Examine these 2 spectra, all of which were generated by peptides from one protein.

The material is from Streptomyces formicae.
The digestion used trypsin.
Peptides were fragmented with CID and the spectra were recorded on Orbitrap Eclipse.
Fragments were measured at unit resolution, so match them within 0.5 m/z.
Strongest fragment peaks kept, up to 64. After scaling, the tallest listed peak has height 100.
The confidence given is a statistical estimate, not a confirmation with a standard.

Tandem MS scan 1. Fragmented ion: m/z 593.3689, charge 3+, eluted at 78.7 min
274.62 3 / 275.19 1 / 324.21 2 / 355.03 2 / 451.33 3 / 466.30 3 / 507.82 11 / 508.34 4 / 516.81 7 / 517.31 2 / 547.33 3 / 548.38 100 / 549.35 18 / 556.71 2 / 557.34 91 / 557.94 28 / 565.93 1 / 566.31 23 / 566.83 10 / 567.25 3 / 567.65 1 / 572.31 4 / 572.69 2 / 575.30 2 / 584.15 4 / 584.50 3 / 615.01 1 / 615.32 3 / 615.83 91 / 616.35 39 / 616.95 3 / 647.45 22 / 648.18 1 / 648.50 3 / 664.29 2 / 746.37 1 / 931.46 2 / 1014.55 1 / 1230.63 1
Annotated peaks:
- 451.33: y1 +K(tmtpro)
- 548.38: y2 +P
- 274.62: y2(2+)
- 647.45: y3 +V
- 931.46: b6
- 466.30: b6(2+)
- 516.81: b7(2+) +T
- 566.31: b8(2+) +V
- 615.83: b9(2+) +V
- 507.82: b7-H2O(2+)
- 557.34: b8-H2O(2+)
- 549.35: y2+i
Shortlist:
- (tmtpro)-EAIDVVTVVPK(tmtpro) - 99%

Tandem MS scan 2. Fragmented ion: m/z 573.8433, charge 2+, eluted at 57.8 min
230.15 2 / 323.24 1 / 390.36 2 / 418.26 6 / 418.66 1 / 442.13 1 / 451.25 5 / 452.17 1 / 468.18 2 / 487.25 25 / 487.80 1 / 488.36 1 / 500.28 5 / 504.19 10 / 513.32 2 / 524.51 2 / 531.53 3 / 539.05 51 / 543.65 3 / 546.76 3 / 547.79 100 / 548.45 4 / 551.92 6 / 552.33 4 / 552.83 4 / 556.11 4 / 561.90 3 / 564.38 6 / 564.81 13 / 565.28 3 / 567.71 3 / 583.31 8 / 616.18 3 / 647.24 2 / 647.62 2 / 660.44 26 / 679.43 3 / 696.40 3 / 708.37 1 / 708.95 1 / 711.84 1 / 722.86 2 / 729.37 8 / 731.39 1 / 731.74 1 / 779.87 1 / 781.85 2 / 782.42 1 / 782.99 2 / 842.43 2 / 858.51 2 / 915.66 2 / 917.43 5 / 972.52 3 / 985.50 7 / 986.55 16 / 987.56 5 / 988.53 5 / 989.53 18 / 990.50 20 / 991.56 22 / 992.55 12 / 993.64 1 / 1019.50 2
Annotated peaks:
- 487.25: y5
- 616.18: y6 +E
- 729.37: y7 +L
- 418.26: b1 +(tmtpro)-L
- 531.53: b2 +L
- 660.44: b3 +E
- 915.66: b6 +PTG
- 972.52: b7 +G
- 513.32: b2-H2O
- 564.81: precursor-H2O(2+)
Shortlist:
- (tmtpro)-LLEPTGGR - 99%

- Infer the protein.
  Oligopeptide transport ATP-binding protein OppF (KY5_5633, A0A291QG36).

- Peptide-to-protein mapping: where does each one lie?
  LLEPTGGR (83-90), EAIDVVTVVPK (361-371).

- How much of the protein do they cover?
  Together they cover 19 out of 403 residues (5%).